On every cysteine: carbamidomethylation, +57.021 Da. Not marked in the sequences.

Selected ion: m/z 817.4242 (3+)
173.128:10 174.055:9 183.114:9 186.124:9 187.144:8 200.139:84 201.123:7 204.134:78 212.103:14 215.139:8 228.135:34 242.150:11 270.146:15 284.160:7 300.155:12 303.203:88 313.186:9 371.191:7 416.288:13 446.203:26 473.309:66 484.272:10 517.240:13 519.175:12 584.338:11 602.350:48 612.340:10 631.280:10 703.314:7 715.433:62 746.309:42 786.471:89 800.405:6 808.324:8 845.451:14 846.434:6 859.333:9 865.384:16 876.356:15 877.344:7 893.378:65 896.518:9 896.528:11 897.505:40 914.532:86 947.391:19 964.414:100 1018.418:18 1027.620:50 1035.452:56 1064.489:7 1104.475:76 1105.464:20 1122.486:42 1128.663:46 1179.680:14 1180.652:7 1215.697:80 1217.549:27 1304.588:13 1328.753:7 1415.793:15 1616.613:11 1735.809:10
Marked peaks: [(204.134, "y2+"), (303.203, "y3+"), (416.288, "y4+"), (473.309, "y5+"), (602.350, "y6+"), (715.433, "y7+"), (786.471, "y8+"), (914.532, "y9+"), (1027.620, "y10+"), (1128.663, "y11+"), (1215.697, "y12+"), (228.135, "b2+"), (446.203, "b3+"), (517.240, "b4+"), (631.280, "b5+"), (746.309, "b6+"), (893.378, "b7+"), (964.414, "b8+"), (1035.452, "b9+"), (1122.486, "b10+"), (186.124, "y2-H2O+"), (584.338, "y6-H2O+"), (896.518, "y9-H2O+"), (897.505, "y9-NH3+"), (876.356, "b7-NH3+"), (947.391, "b8-NH3+"), (1018.418, "b9-NH3+"), (1104.475, "b10-H2O+"), (1105.464, "b10-NH3+"), (1217.549, "b11-H2O+"), (1304.588, "b12-H2O+"), (200.139, "a2+"), (865.384, "a7+"), (173.128, "internal SL-CO"), (183.114, "internal SL-H2O"), (187.144, "internal TL-CO"), (201.123, "internal SL"), (215.139, "internal TL"), (242.150, "internal LQ"), (300.155, "internal LEG"), (313.186, "internal LQA"), (371.191, "internal ALEG")]
Rank 1: NIW[Dioxidation]ANDFAASLSTLQALEGIVGK (highly likely, 90%)
Mods: dioxidation on W3 | Molecular formula: C109H172N28O36 | Matched intensity: 88% | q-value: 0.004 | Neutral mass: 2449.251 Da | Residues whose order the peaks leave open: N1-I2, G22-K23

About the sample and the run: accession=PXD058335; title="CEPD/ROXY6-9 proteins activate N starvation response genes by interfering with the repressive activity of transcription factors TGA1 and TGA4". Species sampled: Arabidopsis thaliana. The sample: strain: Col-0; material: root; treatment: biotin 150 µM, 1 h; extract: streptavidin pull-down of biotinylated proteins. The digestion used trypsin. Run on Q Exactive HF. Note that fragments of known charge are reported as if singly charged.